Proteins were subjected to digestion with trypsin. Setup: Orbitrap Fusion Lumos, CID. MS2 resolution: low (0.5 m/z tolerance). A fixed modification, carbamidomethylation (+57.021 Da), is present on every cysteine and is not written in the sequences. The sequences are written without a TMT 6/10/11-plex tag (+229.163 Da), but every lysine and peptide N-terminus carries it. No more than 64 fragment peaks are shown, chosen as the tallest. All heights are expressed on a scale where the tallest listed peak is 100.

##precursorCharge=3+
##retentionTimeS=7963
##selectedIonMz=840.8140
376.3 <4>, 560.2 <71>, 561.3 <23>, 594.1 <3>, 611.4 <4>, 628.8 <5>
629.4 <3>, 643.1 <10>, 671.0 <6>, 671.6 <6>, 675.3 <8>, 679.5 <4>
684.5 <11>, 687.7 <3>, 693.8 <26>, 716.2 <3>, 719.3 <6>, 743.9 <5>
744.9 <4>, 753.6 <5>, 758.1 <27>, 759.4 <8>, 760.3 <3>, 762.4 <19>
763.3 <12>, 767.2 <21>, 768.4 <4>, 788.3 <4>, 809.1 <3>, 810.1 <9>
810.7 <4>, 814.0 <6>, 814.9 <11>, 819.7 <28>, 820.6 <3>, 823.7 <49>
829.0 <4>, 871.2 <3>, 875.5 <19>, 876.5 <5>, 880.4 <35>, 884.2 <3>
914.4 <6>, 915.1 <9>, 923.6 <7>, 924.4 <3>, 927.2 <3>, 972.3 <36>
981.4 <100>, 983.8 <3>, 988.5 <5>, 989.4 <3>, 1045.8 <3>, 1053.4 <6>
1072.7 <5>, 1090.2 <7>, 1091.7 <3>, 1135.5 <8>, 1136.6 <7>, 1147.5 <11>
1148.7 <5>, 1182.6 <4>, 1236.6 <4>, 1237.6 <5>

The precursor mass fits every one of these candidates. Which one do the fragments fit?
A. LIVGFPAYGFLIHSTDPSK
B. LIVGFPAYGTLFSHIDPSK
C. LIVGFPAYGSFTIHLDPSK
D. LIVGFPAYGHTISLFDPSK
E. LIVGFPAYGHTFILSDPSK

E. Number of matched b and y ions: 14 for A, 14 for B, 14 for C, 17 for D and 23 for E.

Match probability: 99%
Peak labels: 560.2 y3, 561.3 y3 isotope, 643.1 b10^2+, 675.3 y4, 684.5 b11-18^2+, 693.8 b11^2+, 758.1 b12-18^2+, 759.4 b5, 760.3 b5 isotope, 762.4 y5, 763.3 y5 isotope, 767.2 b12^2+, 814.9 b13-18^2+ or b13-17^2+, 823.7 b13^2+, 875.5 y6, 876.5 y6 isotope, 880.4 b14^2+, 923.6 b15^2+, 981.4 b16^2+, 988.5 y7, 989.4 y7 isotope, 1135.5 y8, 1136.6 y8 isotope, 1147.5 b9, 1148.7 b9 isotope, 1236.6 y9